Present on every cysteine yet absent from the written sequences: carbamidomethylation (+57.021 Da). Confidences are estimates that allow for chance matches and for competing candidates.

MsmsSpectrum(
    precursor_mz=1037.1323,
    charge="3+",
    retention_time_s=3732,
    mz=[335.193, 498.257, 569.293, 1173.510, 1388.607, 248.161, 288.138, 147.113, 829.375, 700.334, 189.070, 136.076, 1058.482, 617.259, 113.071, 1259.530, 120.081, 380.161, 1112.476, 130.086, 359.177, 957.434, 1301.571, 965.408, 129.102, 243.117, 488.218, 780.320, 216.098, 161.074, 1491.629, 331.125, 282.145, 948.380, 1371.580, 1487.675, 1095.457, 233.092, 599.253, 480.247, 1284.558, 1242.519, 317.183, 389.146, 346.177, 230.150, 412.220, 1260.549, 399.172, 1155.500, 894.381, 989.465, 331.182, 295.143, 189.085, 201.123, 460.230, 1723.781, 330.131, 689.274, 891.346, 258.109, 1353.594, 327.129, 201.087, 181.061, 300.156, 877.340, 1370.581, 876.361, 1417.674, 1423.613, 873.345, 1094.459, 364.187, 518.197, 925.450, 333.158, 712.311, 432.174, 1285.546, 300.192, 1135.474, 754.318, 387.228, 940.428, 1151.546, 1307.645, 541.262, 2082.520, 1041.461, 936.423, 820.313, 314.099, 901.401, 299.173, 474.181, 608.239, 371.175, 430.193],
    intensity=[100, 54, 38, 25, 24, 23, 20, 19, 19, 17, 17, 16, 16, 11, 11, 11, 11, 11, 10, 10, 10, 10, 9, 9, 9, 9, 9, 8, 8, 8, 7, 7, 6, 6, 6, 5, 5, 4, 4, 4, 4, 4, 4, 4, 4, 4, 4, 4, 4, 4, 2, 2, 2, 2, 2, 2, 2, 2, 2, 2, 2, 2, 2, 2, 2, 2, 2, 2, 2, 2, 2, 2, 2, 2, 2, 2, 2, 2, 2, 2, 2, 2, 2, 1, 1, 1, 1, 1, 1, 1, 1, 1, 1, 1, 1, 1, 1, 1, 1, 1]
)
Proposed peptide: GMVAEEYNAFFYSLVSQDTQEMAYSTK
Reliability: 99%
Not ruled out: none
Modifications: none
Elemental formula: C138H201N31O47S2
Calculated mass: 3108.3733 Da
Share of listed intensity explained: 86%
Backbone bonds with an ion: 22 of 26
Protein: General transcription and DNA repair factor IIH helicase/translocase subunit XPB (ERCC3, P19447)
Protein positions: 649-675
Precursor neutral mass: 3108.375 Da
Order not fixed by the main ion series: G1-M2, N8-A9, Y12-L14
Fragment ions:
335.19	y3
498.26	y4
569.29	y5
1173.51	y10
1388.61	y12
248.16	y2
288.14	b3
147.11	y1
829.38	y7
700.33	y6
189.07	b2
136.08	imm(Y)
1058.48	y9
617.26	b6
1259.53	b11
120.08	imm(F)
1112.48	b10
130.09	y1-NH3
359.18	b4
957.43	y8
1301.57	y11
965.41	b9
129.10	y1-H2O
488.22	b5
780.32	b7
216.10	internal SQ
161.07	a2
1491.63	b13-H2O
331.13	internal SQD
282.15	internal VAE-H2O
948.38	b9-NH3
1371.58	y12-NH3
1487.68	y13
599.25	b6-H2O
480.25	y4-H2O
1242.52	b11-NH3
317.18	y3-H2O
389.15	internal QEM
346.18	internal YSL-H2O
230.15	y2-H2O
1155.50	y10-H2O
331.18	a4
295.14	internal FF
189.09	internal ST
201.12	internal SL
330.13	internal AEE
258.11	internal QE
201.09	internal AE
300.16	internal VAE
877.34	b8-NH3
1370.58	y12-H2O
876.36	b8-H2O
1094.46	b10-H2O
364.19	internal YSL
333.16	internal NAF
432.17	internal SQDT
300.19	internal SLV
1041.46	y9-NH3
474.18	internal DTQE
430.19	internal VSQD

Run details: The sample was sourced from Homo sapiens. The peptides come from proteins digested with trypsin. Frag. method: HCD.